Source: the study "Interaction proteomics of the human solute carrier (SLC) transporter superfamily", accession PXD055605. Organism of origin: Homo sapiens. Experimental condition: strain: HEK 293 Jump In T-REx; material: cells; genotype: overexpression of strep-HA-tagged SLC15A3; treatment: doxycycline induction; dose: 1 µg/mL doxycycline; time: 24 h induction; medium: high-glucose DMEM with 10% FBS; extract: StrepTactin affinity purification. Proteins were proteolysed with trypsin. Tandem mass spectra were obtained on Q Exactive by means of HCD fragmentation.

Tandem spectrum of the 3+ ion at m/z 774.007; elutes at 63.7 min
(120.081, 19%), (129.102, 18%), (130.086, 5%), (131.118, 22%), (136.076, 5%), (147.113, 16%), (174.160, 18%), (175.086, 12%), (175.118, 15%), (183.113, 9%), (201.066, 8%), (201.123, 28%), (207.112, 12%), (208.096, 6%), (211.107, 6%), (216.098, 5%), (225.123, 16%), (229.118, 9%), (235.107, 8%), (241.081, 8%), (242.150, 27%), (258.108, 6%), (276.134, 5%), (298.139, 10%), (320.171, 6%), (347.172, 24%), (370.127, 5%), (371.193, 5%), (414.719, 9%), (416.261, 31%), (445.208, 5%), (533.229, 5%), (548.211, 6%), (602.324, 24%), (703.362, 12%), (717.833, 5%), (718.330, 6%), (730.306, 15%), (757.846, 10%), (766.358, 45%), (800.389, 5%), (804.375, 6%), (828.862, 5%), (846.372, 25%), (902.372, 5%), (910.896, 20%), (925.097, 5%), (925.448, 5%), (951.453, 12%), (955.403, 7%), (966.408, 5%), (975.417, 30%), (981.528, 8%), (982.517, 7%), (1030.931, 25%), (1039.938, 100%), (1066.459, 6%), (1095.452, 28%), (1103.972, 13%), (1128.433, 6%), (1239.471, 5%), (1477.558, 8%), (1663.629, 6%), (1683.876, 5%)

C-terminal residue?
Arginine [R].

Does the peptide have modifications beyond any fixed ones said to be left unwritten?
Yes, record carbamidomethylation on C6.

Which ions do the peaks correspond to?
  175.118 y1
  416.261 y3
  602.324 y5
  951.453 y8
  717.833 y12++
  766.358 y13++
  846.372 y14++
  910.896 y15++
  975.417 y16++
  1039.938 y17++
  1103.972 y18++
  242.150 b2
  371.193 b3
  757.846 y13-NH3++
  966.408 y16-H2O++
  1030.931 y17-H2O++
  1095.452 y18-NH3++
  225.123 b2-NH3
  207.112 internal FS-CO
  235.107 internal FS
  258.108 internal QE
  120.081 imm F
  718.330 y12++ isotope

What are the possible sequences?
IQEEEC[Carbamidomethyl]PPRDDFSDADQLR (very high)

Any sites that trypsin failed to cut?
The count is 1, after R9.

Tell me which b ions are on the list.
b2 and b3.